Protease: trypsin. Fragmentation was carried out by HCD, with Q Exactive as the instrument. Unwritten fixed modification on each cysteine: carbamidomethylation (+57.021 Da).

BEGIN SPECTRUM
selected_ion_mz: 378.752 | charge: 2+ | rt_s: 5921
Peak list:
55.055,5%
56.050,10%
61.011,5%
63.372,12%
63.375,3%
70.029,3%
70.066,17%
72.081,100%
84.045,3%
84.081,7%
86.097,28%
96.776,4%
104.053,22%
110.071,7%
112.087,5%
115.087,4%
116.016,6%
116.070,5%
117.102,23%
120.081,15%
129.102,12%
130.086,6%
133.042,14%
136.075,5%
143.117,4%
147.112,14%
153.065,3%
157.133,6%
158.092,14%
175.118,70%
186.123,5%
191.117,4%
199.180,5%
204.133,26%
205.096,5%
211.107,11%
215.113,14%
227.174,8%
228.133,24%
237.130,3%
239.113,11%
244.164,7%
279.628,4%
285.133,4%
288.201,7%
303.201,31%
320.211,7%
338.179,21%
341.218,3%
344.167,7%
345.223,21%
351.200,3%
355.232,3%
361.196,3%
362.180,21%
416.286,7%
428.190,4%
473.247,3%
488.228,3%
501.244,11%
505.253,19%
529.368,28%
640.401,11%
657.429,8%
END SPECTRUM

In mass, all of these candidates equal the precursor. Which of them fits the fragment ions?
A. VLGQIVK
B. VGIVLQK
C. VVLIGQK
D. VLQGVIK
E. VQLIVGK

E; VQLIVGK.

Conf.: 0.99
Peak assignments: 72.081 (immonium V), 303.201 (y3), 86.097 (immonium L/I), 529.368 (y5), 204.133 (y2), 228.133 (b2), 147.112 (y1), 129.102 (y1-H2O), 211.107 (b2-NH3), 640.401 (y6-NH3), 657.429 (y6), 416.286 (y4), 84.081 (immonium K-NH3), 130.086 (y1-NH3), 186.123 (y2-H2O), 84.045 (immonium Q-NH3), 355.232 (internal-QLI), 341.218 (b3)
Likely co-fragmented peptide: THVYMCGLR/3 at m/z 379.52, with 175.118 (y1), 239.113 (b2), 288.201 (y2), 338.179 (b3), 345.223 (y3), 501.244 (b4), 505.253 (y4)